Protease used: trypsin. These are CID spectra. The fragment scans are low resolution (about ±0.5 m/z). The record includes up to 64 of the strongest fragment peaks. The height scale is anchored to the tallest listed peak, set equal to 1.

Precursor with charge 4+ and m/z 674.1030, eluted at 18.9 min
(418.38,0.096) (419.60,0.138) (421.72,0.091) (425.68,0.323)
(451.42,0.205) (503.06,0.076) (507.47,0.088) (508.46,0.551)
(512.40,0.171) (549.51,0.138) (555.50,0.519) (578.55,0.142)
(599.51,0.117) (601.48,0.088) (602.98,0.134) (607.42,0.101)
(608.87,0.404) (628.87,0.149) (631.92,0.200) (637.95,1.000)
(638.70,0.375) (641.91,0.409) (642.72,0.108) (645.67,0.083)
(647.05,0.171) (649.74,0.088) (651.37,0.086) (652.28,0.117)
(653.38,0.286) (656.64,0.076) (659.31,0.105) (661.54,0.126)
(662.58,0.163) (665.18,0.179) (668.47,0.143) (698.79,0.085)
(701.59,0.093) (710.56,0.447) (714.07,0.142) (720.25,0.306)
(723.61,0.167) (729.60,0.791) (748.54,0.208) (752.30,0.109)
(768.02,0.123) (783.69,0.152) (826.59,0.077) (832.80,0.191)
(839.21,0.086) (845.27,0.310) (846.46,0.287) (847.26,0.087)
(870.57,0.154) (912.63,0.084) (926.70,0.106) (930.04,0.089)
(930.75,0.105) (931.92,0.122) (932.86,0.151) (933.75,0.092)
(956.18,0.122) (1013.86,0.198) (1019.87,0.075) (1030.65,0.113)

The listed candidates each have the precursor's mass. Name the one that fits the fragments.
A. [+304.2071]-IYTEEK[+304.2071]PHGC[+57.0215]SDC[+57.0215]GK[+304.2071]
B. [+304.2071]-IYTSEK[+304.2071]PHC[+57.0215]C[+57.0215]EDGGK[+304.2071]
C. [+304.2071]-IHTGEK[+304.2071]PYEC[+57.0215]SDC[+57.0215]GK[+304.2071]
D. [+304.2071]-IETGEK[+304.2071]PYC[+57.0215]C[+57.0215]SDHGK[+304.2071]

Choice C, [+304.2071]-IHTGEK[+304.2071]PYEC[+57.0215]SDC[+57.0215]GK[+304.2071]. Ion matches (b and y): 17 for A, 10 for B, 26 for C and 9 for D.

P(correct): 0.99
Explained peaks: b11+++ or b6++ at 637.95, b13+++ at 729.60, y2 at 508.46, b2 at 555.50, y9++ at 710.56, b10+++ at 608.87, y1 at 451.42, b12++ at 1013.86, b9++ at 832.80, y5 at 870.57, y3 at 668.47, b8++ at 768.02, b11++ at 956.18, y6 at 1030.65, y10++ at 926.70, b1 at 418.38, b10++ at 912.63, b3 at 656.64, y12++ at 1019.87